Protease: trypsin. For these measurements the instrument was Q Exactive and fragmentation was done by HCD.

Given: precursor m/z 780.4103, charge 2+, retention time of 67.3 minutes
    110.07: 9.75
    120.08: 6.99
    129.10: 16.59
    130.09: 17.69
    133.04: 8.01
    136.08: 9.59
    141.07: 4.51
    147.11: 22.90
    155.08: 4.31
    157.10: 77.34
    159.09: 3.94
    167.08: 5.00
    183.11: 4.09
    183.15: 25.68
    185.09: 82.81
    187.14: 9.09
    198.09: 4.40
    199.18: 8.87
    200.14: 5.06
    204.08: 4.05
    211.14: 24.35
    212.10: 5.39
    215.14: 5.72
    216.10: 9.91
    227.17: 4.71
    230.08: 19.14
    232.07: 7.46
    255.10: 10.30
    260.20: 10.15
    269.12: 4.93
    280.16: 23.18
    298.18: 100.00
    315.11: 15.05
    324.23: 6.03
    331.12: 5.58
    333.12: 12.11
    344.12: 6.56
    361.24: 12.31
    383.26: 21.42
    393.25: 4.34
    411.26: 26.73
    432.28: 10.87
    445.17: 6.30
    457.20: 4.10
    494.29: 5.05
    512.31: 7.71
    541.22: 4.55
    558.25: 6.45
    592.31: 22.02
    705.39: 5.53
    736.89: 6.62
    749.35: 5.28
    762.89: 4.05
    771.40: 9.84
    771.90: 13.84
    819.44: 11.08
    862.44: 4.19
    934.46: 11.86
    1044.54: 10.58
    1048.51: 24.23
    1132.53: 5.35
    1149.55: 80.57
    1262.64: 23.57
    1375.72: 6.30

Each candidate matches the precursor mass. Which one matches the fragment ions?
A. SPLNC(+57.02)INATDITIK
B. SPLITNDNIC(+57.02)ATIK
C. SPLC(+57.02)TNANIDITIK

SPLITNDNIC(+57.02)ATIK, labeled B.

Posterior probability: 0.99
Annotation:
298.18	b3
185.09	b2
1149.55	y10
157.10	a2
411.26	b4
183.15	int. PL-CO
211.14	int. PL
1048.51	y9
1262.64	y11
280.16	b3-H2O
147.11	y1
592.31	y5
383.26	a4
230.08	int. ND
130.09	y1-NH3
129.10	y1-H2O
315.11	int. C(+57.02)AT-H2O
771.90	p-NH3²⁺
361.24	y3
333.12	int. C(+57.02)AT
934.46	y8
819.44	y7
432.28	y4
260.20	y2
216.10	int. TN
771.40	p-H2O²⁺
187.14	int. IT-CO
199.18	int. LI-CO
133.04	Imm-C(cam)
512.31	b5
232.07	int. C(+57.02)A
736.89	y13²⁺
344.12	int. NDN
445.17	int. TNDN
1375.72	y12
324.23	int. PLI
215.14	int. IT
331.12	int. TND
705.39	y6
1132.53	y10-NH3
494.29	b5-H2O
167.08	b2-H2O
227.17	int. LI
198.09	int. TN-H2O
393.25	b4-H2O
457.20	int. NDNI
204.08	int. C(+57.02)A-CO